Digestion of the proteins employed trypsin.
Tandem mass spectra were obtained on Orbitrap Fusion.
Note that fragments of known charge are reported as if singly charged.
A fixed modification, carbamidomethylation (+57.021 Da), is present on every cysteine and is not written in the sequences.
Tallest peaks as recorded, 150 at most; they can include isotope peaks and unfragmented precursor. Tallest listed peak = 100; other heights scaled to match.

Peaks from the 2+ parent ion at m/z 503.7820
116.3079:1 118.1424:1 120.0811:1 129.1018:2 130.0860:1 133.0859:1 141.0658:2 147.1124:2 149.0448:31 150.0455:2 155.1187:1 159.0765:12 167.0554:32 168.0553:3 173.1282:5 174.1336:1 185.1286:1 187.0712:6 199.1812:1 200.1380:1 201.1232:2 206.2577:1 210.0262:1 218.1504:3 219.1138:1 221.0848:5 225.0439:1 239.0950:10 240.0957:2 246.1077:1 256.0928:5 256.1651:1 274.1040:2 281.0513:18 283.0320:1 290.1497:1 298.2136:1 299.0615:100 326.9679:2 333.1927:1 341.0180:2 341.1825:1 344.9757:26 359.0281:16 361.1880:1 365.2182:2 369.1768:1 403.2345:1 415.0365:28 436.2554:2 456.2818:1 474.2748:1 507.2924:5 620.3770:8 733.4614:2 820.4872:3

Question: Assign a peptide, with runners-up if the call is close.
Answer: DASLLAAFAK
How sure: 99%

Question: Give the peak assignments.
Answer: 147.1124 = y1; 218.1504 = y2; 365.2182 = y3; 436.2554 = y4; 507.2924 = y5; 620.3770 = y6; 733.4614 = y7; 820.4872 = y8; 187.0712 = b2; 274.1040 = b3; 129.1018 = y1-H2O; 130.0860 = y1-NH3; 200.1380 = y2-H2O; 201.1232 = y2-NH3; 256.0928 = b3-H2O; 369.1768 = b4-H2O; 159.0765 = a2; 246.1077 = a3; 120.0811 = imm F

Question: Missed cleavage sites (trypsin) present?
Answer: Count: 0.

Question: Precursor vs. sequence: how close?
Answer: Error in ppm: 0.0 (calculated m/z 503.7820).